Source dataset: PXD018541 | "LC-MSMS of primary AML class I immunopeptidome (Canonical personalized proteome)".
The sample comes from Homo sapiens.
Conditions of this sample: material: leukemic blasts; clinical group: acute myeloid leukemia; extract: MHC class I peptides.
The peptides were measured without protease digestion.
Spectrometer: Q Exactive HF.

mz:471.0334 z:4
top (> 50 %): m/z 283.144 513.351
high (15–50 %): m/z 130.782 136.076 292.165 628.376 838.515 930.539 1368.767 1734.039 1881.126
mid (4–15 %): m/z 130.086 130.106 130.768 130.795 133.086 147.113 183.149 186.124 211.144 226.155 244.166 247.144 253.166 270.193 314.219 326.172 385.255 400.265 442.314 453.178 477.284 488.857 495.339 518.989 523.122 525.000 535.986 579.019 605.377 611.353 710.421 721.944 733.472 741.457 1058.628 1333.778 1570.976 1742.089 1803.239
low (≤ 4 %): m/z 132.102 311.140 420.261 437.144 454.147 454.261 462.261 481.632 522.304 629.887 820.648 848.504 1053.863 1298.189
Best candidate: FYKGKKYKPLDLRPK - 99%
Modifications: none
Elemental formula: C91H145N23O20
Calculated mass: 1880.1036 Da
Explained intensity: 67%
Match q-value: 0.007
Source protein: Large ribosomal subunit protein uL29 (RPL35, P42766)
Position in protein: 72-86
Organism: Homo sapiens
Precursor neutral mass: 1880.104 Da
Labelled peaks: 130.086 -> y1-NH3, 136.076 -> imm Y, 147.113 -> y1, 183.149 -> PL-CO internal, 186.124 -> KG internal, 211.144 -> PL internal, 226.155 -> y2-H2O, 244.166 -> y2, 270.193 -> LR internal, 283.144 -> a2, 292.165 -> YK internal, 311.140 -> b2, 314.219 -> KGK internal, 326.172 -> PLD internal, 400.265 -> y3, 420.261 -> KKY internal, 442.314 -> KGKK internal, 477.284 -> YKGK internal, 481.632 -> y12 3+, 495.339 -> y4-H2O, 513.351 -> y4, 522.304 -> b8 2+, 611.353 -> y5-NH3, 628.376 -> y5, 721.944 -> y12 2+, 741.457 -> y6, 838.515 -> y7, 1368.767 -> b11, 1570.976 -> y13, 1734.039 -> y14